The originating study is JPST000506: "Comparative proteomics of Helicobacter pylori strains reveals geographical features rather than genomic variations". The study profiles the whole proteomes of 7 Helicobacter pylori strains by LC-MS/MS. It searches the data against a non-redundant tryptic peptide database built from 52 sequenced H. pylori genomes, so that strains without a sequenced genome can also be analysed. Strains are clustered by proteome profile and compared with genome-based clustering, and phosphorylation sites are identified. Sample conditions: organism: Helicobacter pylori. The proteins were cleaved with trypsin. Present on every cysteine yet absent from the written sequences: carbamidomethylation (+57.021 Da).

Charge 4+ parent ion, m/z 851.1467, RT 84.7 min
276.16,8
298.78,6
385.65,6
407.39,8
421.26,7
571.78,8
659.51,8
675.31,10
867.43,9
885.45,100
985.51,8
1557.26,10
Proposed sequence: DIFTNNDCAIGNVHPCDIM(ox)TLVPIFHDEK
Confidence in the match: tentative, 60%
Also possible: something else (tentative, 40%)
Fragment annotation: 276.16 -> y2, 675.31 -> y5, 885.45 -> y7, 867.43 -> y7-H2O